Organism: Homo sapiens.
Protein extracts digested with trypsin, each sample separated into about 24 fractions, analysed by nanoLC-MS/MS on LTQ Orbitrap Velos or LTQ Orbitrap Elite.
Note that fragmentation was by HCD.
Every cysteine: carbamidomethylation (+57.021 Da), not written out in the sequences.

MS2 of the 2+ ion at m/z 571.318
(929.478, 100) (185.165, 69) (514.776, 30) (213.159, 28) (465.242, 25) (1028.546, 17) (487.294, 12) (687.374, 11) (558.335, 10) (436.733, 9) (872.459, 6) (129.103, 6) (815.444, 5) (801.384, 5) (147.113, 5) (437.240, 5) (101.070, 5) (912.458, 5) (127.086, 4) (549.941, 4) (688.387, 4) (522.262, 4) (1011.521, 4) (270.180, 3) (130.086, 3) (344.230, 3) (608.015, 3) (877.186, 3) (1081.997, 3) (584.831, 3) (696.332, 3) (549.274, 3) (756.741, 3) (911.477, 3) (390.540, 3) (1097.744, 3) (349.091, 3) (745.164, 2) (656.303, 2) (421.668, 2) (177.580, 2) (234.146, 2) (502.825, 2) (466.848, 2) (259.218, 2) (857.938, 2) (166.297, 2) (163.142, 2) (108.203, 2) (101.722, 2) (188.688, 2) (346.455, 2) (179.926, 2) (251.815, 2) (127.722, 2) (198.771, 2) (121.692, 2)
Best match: IVGGQEAPRSK (prob. 99%)
Formula: C48H84N16O16; Matched intensity: 79%; Cleavages seen: 9 of 10; Measured neutral mass: 1140.621 Da; Residues the ladder does not order: P8-R9
Peaks accounted for: 101.070 imm. Q; 129.103 y1-H2O; 130.086 y1-NH3; 147.113 y1; 185.165 a2; 213.159 b2; 234.146 y2; 270.180 b3; 436.733 y8^2; 465.242 y9^2; 487.294 y4; 514.776 y10^2; 558.335 y5; 687.374 y6; 815.444 y7; 872.459 y8; 911.477 y9-H2O; 912.458 y9-NH3; 929.478 y9; 1011.521 y10-NH3; 1028.546 y10